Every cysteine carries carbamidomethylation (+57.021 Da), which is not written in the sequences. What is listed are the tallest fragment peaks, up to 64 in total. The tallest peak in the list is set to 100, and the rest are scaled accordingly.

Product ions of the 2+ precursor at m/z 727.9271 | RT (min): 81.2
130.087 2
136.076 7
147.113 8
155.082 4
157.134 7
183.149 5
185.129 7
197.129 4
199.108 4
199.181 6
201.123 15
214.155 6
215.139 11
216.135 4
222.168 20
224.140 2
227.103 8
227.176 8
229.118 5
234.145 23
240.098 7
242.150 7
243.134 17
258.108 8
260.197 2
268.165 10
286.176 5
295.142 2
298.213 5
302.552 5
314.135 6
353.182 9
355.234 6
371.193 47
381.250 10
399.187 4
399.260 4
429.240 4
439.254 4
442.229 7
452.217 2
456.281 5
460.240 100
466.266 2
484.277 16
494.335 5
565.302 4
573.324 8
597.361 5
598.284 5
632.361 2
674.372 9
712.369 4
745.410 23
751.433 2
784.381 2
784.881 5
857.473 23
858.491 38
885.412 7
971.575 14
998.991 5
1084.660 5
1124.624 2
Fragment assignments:
  147.113 y1
  234.145 y2
  460.240 y4
  573.324 y5
  674.372 y6
  745.410 y7
  858.491 y8
  971.575 y9
  1084.660 y10
  243.134 b2
  371.193 b3
  484.277 b4
  597.361 b5
  130.087 y1-NH3
  216.135 y2-H2O
  442.229 y4-H2O
  353.182 b3-H2O
  466.266 b4-H2O
  215.139 a2
  456.281 a4
  157.134 internal IA-CO
  185.129 internal IA
  199.108 internal PE-CO
  199.181 internal LI-CO
  214.155 internal QL-CO
  227.103 internal PE
  227.176 internal LI
  240.098 internal EQ-H2O
  242.150 internal QL
  258.108 internal EQ
  268.165 internal IAT-H2O
  286.176 internal IAT
  298.213 internal IIA
  314.135 internal PES
  355.234 internal QLI
  399.260 internal IIAT
Hits:
* IEQLIIATIPESK, 99%
Mods: none
Share of listed intensity explained: 74%
Cleavages seen: 10 of 12
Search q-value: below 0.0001
Taxon: Cajanus cajan
Residues the ladder does not order: I1-E2, P10-E11

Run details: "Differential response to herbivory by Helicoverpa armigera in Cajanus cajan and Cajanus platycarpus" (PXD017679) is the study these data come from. Species sampled: Cajanus cajan. The enzyme used for digestion was trypsin. Recorded on Q Exactive HF.